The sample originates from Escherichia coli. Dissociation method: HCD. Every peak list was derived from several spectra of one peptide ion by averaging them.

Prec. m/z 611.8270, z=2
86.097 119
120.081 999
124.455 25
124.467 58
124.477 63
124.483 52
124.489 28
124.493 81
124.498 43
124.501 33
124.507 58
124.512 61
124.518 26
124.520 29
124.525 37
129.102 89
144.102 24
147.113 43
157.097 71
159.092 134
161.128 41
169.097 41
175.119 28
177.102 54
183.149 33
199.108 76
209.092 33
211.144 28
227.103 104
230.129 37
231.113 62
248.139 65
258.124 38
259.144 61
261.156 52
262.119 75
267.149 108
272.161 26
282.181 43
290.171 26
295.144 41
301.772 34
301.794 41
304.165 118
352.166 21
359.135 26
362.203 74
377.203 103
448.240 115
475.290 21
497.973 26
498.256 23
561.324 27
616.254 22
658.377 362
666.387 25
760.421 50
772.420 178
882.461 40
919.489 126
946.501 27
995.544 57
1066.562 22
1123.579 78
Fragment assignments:
147.113 y1+
377.203 y3+
448.240 y4+
561.324 y5+
658.377 y6+
772.420 y7+
919.489 y8+
1066.562 y9+
1123.579 y10+
157.097 b2+
304.165 b3+
272.161 y5-H2O++
129.102 a2+
183.149 internal PI-CO
211.144 internal PI
262.119 internal FN
267.149 internal FF-CO
282.181 internal PIA
295.144 internal FF
352.166 internal GFF
86.097 imm. L/I
120.081 imm. F
Shortlist:
* VGFFNPIAS[Methyl]EK, 0.99
Modifications: methylation on S9
Formula: C58H87N13O16
Monoisotopic mass: 1221.6394 Da
Share of listed intensity explained: 59%
Bonds covered: 9 of 10
Protein match: Small ribosomal subunit protein bS16 (rpsP, P0A7T3)
Organism: Escherichia coli
Residues whose order the peaks leave open: S9-E10